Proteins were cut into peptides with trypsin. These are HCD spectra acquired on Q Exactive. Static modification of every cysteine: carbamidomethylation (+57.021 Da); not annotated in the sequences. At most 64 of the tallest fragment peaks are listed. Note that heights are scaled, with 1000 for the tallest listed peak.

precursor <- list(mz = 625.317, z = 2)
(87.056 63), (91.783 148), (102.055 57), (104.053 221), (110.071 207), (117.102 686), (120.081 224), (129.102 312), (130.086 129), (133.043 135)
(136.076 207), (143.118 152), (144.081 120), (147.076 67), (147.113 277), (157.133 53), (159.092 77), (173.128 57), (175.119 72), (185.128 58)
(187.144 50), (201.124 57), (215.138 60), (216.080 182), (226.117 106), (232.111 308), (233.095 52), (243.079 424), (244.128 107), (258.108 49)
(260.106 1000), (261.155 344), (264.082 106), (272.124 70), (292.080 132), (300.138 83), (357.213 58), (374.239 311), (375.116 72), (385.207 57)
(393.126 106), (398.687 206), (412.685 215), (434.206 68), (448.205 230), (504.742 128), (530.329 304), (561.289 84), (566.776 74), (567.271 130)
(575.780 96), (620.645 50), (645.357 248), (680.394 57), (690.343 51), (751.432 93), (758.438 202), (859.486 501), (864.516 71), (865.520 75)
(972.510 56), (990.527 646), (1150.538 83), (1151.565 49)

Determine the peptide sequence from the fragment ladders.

Precursor: m/z 625.317; charge: 2+; neutral mass: 1248.619 Da.

The y ladder begins at 19.018 (water plus a proton) and is read from the C-terminus:
y1 147.113: +128.095 = K
y2 261.155: +114.042 = N
y3 374.239: +113.084 = L/I
y ion 530.329: +156.090 = a gap consistent with R, or G + V
y ion 645.357: +115.028 = D
y ion 758.438: +113.081 = L/I
y ion 859.486: +101.048 = T
y ion 990.527: +131.041 = M
Taking the last y ion from MH+ leaves 259.10 = a gap consistent with C(+57.02) + V, or M + Q

Combined: (259.10 Da)MTLD(156.090 Da)LNK. These steps give only the mass of each gap. I and L are not distinguished.

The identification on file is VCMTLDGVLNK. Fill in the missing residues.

VC[Carbamidomethyl] accounts for the 259.10 gap (calc. 259.099).
GV accounts for the 156.090 gap (calc. 156.090).
The peptide's calculated mass is 1248.621 Da.

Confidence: 99%
Interpreted peaks:
147.113 → y1
261.155 → y2
374.239 → y3
530.329 → y5
645.357 → y6
758.438 → y7
859.486 → y8
990.527 → y9
575.780 → y10^2
260.106 → b2
129.102 → y1-18
130.086 → y1-17
244.128 → y2-17
357.213 → y3-17
972.510 → y9-18
566.776 → y10-18^2
567.271 → y10-17^2
232.111 → a2
187.144 → int(TL-28)
215.138 → int(TL)
233.095 → int(MT)
264.082 → int(CM-28)
272.124 → int(DGV)
292.080 → int(CM)
375.116 → int(CMT-18)
385.207 → int(LDGV)
393.126 → int(CMT)
87.056 → immonium N
104.053 → immonium M
133.043 → immonium C(cam)